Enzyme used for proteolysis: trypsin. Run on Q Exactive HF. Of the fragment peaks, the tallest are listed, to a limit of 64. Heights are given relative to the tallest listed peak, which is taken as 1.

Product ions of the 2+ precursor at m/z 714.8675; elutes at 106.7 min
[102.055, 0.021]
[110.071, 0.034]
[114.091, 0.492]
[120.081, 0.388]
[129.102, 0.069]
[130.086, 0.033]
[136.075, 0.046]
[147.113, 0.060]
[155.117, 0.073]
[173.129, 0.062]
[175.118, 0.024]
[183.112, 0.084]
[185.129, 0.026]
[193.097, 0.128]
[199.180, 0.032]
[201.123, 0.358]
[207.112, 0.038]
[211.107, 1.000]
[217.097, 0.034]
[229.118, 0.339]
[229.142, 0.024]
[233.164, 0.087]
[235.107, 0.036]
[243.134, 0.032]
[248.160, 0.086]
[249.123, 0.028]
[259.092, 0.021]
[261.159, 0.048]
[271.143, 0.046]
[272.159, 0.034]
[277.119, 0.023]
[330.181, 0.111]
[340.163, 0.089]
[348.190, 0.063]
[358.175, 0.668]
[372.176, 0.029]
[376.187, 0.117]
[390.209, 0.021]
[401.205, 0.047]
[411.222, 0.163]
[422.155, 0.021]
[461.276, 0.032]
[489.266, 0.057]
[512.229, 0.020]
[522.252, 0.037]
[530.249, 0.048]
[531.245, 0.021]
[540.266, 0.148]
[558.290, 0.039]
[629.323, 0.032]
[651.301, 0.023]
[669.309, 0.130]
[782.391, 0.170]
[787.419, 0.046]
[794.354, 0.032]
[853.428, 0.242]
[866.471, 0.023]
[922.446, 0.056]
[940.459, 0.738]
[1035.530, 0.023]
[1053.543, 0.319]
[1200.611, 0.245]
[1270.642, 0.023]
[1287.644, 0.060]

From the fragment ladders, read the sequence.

A precursor at m/z 714.8675 with charge 2+ means a neutral mass of 1427.720 Da.

The y ions, taken from the C-terminus, build up from water plus a proton (19.018):
y1 147.113: +128.095 = K
y2 248.160: +101.047 = T
y3 411.222: +163.062 = Y
y4 540.266: +129.044 = E
y5 669.309: +129.043 = E
y6 782.391: +113.082 = L/I
y7 853.428: +71.037 = A
y8 940.459: +87.031 = S
y9 1053.543: +113.084 = L/I
y10 1200.611: +147.068 = F
y11 1287.644: +87.033 = S
Gap from the last y ion to MH+: 141.08 = V with the terminal +42.01

b-ion ladder, read starting at the N-terminus, from a single proton (1.007):
b2 229.118: +228.111 = a gap, perhaps D + L/I, or E + V, or M + P
b3 376.187: +147.069 = F
b4 489.266: +113.079 = L/I

Record: peptide [Acetyl]-VSFLSALEEYTK, matched; mass 1427.718 Da, calculated. Caveat: nothing in these steps tells L from I.

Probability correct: 0.85
Explained peaks:
211.107	b2-18
940.459	y8
358.175	b3-18
114.091	a1
120.081	F immonium
201.123	a2
229.118	b2
1053.543	y9
1200.611	y10
853.428	y7
782.391	y6
411.222	y3
540.266	y4
669.309	y5
376.187	b3
233.164	internal FL-28
248.160	y2
129.102	y1-18
348.190	a3
1287.644	y11
147.113	y1
489.266	b4
922.446	y8-18
261.159	internal FL
401.205	internal SALE
136.075	Y immonium
558.290	b5-18
207.112	internal SF-28
522.252	y4-18
235.107	internal SF
217.097	internal SF-18
272.159	internal LSA
130.086	y1-17
243.134	internal LE
461.276	a4
629.323	b6-18
372.176	internal LEE
185.129	internal AL
651.301	y5-18
1035.530	y9-18
259.092	internal EE
422.155	internal EEY
102.055	E immonium